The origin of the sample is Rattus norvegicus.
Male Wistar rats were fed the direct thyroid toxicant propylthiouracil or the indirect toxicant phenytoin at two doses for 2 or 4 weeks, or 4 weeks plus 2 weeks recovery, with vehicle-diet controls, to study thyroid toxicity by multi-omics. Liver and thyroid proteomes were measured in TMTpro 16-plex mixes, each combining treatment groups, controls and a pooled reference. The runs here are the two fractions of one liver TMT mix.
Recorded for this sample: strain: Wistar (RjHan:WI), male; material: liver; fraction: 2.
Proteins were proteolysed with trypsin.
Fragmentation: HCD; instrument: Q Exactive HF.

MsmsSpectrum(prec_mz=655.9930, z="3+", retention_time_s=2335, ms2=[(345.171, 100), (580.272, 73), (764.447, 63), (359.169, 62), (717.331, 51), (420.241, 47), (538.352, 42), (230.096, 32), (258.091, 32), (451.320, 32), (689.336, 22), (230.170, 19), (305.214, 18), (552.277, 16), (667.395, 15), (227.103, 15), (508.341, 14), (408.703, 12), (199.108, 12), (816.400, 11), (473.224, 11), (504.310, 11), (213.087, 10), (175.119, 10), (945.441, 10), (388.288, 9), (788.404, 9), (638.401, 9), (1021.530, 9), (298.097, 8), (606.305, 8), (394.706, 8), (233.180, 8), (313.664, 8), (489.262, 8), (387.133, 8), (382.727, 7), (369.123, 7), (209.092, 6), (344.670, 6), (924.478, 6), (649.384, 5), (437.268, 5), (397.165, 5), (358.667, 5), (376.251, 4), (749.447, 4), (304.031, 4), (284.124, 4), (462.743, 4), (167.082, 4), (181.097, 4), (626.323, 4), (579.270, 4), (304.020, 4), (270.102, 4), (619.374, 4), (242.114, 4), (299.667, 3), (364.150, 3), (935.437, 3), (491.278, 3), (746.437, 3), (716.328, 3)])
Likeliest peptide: [TMTpro]-DC[Carbamidomethyl]HVEPC[Carbamidomethyl]PESK[TMTpro] 0.99
Chemical formula: C70[13C]14H134N18[15N]4O27S2
Monoisotopic mass: 1964.9581 Da
Bonds covered: 10 of 10
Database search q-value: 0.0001
Measured neutral mass: 1964.957 Da
Stretches of unproven order: none
Matched peaks: {"b2": 580.27, "y4": 764.45, "b3++": 359.17, "b3": 717.33, "b1": 420.24, "y2": 538.35, "internal PC[Carbamidomethyl]-CO": 230.10, "internal PC[Carbamidomethyl]": 258.09, "y1": 451.32, "a3": 689.34, "tag ion": 305.21, "a2": 552.28, "y3": 667.40, "internal EP": 227.10, "b4++": 408.70, "internal EP-CO": 199.11, "b4": 816.40, "b5++": 473.22, "b5": 945.44, "a4": 788.40, "y6": 1021.53, "internal C[Carbamidomethyl]H": 298.10, "internal EPC[Carbamidomethyl]": 387.13, "y4++": 382.73, "internal EPC[Carbamidomethyl]-H2O": 369.12, "internal EP-H2O": 209.09, "y5": 924.48, "y3-H2O": 649.38, "internal C[Carbamidomethyl]HV": 397.17, "y5++": 462.74, "internal C[Carbamidomethyl]H-CO": 270.10, "y4-H2O": 746.44}